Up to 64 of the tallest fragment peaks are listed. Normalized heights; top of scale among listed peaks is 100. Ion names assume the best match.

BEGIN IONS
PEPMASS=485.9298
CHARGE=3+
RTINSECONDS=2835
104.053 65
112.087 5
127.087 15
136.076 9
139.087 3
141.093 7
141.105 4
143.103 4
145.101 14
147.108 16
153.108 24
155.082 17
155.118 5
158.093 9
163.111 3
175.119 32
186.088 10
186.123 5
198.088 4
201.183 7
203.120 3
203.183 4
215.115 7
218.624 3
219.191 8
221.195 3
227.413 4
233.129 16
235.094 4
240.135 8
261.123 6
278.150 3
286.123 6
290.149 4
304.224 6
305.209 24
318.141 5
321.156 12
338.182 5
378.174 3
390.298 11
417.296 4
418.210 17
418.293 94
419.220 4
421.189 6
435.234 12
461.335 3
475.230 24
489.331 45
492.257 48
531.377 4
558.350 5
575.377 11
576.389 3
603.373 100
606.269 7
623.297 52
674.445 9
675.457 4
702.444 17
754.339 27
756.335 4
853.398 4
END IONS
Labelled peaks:
175.119 → y1
338.182 → y2
435.234 → y3
492.257 → y4
623.297 → y5
754.339 → y6
853.398 → y7
418.293 → b1
489.331 → b2
603.373 → b3
702.444 → b4
158.093 → y1-NH3
321.156 → y2-NH3
418.210 → y3-NH3
475.230 → y4-NH3
606.269 → y5-NH3
390.298 → a1
461.335 → a2
575.377 → a3
674.445 → a4
127.087 → int(GP-CO)
155.082 → int(GP)
186.088 → int(AN)
233.129 → int(PY-CO)
261.123 → int(PY)
286.123 → int(MGP)
104.053 → immonium M
112.087 → immonium R-NH3
136.076 → immonium Y
Leading candidate: [iTRAQ8plex]-LANVMMGPYR - high
Mods: an iTRAQ 8-plex tag on the N-terminus
Chemical formula: C57[13C]7H106N17[15N]O16S2
Theoretical neutral mass: 1454.7681 Da
Backbone bonds with an ion: 9 of 9
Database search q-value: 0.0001
Measured neutral mass: 1454.768 Da

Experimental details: Source organism: Capra hircus. Sample conditions: strain: Anhui white goat; material: ovary; itraq mix: prepubertal and pubertal ovaries. Proteolysis: trypsin. Measurements were performed with Q Exactive HF as the instrument.